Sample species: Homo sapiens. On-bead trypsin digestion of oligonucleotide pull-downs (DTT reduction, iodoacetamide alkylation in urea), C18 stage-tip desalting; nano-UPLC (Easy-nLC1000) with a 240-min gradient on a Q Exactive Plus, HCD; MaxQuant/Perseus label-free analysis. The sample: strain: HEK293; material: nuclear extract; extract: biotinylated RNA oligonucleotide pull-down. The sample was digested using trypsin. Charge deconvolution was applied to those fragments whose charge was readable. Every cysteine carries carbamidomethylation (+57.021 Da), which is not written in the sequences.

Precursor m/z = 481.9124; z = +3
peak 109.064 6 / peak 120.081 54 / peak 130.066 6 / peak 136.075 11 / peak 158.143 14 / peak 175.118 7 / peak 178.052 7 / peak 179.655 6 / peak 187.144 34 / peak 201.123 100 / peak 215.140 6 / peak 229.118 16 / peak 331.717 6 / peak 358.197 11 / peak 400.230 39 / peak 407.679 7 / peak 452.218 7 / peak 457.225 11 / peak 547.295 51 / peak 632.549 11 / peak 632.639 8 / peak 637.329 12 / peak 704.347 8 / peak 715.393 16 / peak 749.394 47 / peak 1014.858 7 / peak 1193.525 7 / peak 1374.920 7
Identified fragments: 120.081 immonium F | 175.118 y1 | 201.123 a2 | 229.118 b2 | 358.197 y6 2+ | 400.230 y3 | 457.225 b4 | 547.295 y4 | 715.393 y6
Candidates:
#1 DIEVASNPAFPQR (0.99)
Mods: none
Formula: C63H98N18O21
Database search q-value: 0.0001
From protein: Probable helicase with zinc finger domain (HELZ, P42694)
Species: Homo sapiens
Observed mass: 1442.715 Da